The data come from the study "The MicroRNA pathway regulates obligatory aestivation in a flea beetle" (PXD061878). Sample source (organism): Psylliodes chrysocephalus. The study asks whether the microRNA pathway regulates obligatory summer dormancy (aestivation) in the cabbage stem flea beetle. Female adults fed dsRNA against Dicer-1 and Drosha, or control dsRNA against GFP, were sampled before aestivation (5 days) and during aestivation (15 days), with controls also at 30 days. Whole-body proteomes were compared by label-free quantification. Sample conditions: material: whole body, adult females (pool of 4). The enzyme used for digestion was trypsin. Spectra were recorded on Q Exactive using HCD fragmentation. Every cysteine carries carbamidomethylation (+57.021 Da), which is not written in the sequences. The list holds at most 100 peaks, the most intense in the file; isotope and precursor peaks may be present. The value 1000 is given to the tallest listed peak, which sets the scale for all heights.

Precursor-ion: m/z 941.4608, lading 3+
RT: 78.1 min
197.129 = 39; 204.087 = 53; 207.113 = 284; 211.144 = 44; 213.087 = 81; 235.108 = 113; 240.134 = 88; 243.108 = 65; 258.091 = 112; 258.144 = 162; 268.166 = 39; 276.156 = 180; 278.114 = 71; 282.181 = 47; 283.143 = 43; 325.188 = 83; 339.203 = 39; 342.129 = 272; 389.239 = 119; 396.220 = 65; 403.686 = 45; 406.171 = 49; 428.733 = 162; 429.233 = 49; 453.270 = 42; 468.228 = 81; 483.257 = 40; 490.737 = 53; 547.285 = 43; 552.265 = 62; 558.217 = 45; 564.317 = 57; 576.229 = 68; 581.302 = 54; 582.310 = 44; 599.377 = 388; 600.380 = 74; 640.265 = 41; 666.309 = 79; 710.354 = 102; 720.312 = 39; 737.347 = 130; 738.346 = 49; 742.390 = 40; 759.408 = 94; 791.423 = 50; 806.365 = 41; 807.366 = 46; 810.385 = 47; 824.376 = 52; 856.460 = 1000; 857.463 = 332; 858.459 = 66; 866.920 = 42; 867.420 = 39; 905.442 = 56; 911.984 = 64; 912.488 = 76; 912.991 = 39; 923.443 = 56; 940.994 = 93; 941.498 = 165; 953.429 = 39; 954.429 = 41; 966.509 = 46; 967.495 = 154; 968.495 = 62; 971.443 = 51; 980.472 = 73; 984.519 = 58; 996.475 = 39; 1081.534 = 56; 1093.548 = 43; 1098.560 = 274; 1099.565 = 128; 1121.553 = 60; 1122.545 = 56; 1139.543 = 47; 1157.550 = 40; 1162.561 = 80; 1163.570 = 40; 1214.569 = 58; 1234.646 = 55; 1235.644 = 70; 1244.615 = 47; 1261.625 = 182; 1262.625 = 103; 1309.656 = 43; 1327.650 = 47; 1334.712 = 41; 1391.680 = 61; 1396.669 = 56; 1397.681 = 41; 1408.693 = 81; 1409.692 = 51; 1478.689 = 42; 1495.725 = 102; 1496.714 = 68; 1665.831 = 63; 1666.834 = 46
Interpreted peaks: y2 +EK 276.156, y3 +L 389.239, y5 +PL 599.377, y6 +C 759.408, y7 +P 856.460, y7²⁺ 428.733, y8 +Q 984.519, y9 +N 1098.560, y10 +Y 1261.625, y11 +F 1408.693, y12 +S 1495.725, y14 +GL 1665.831, b2 +SF 235.108, b5 +PDE 576.229, b9 971.443, b11 +SV 1157.550, b12 +G 1214.569, b13 +L 1327.650, y2-H2O 258.144, y8-H2O 966.509, y8-NH3 967.495, y9-NH3 1081.534, y12-NH3 1478.689, b5-H2O 558.217, b9-H2O 953.429, b9-NH3 954.429, b11-H2O 1139.543, b14-H2O 1396.669, a2 207.113, int. PL 211.144, int. PD 213.087, int. NQ 243.108, int. PC 258.091, int. YN 278.114, int. PLN 325.188, int. PDE 342.129, int. YNQ 406.171, int. PLLE 453.270, int. PCPL 468.228, int. PLNAS 483.257, int. PDEPL 552.265, int. PDEPLN 666.309, int. PCPLLE 710.354, y7²⁺+i 429.233, y5+i 600.380, y7+i 857.463, y7+2i 858.459, y8-NH3+i 968.495, y9+i 1099.565, y10+i 1262.625, b14-H2O+i 1397.681, y11+i 1409.692, y14+i 1666.834
Matches:
  SFPDEPLNASVGLSFYNQPCPLLEK: near certain
Calculated monoisotopic mass: 2821.3633 Da | Error: -1.0 ppm | Explained intensity: 70% | Backbone bonds with an ion: 15 of 24 | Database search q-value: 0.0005 | Source protein: aralkylamine N-acetyltransferase (PSYICH_LOCUS11427, A0A9P0CZ93) | Residues: 27-51 | Organism: Psylliodes chrysocephalus